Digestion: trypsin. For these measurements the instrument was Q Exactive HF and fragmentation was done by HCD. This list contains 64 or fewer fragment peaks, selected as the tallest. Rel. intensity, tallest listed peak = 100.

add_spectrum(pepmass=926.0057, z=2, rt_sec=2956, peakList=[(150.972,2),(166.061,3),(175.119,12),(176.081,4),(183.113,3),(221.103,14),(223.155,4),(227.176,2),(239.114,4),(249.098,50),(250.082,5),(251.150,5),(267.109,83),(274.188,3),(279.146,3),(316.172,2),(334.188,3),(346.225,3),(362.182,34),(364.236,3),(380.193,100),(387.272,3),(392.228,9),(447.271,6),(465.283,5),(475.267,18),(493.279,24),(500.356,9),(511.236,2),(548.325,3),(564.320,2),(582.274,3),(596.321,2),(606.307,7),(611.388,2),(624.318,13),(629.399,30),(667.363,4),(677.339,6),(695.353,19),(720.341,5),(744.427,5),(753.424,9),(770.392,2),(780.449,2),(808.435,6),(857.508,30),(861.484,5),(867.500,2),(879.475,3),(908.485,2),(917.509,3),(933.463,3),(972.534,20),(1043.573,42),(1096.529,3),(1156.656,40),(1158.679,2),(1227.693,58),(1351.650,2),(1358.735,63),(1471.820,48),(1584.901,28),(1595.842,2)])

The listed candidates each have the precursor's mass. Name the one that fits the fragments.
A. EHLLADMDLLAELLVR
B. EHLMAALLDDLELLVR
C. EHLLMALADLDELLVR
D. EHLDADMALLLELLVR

C
Ion matches (b and y): 14 for A, 16 for B, 23 for C and 11 for D.

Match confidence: 0.99
Identified fragments:
y1: 175.119
int(HL-CO): 223.155
int(LL): 227.176
a2: 239.114
b2-H2O: 249.098
int(HL): 251.150
b2: 267.109
y2: 274.188
b3-H2O: 362.182
int(HLL): 364.236
b3: 380.193
y3: 387.272
a4: 465.283
b4-H2O: 475.267
b4: 493.279
y4: 500.356
a5: 596.321
b5-H2O: 606.307
y5-H2O: 611.388
b5: 624.318
y5: 629.399
a6: 667.363
b6-H2O: 677.339
b6: 695.353
y6: 744.427
b7: 808.435
y7: 857.508
y15²⁺: 861.484
b8: 879.475
y8: 972.534
y9: 1043.573
y10: 1156.656
y11: 1227.693
b12: 1351.650
y12: 1358.735
y13: 1471.820
y14: 1584.901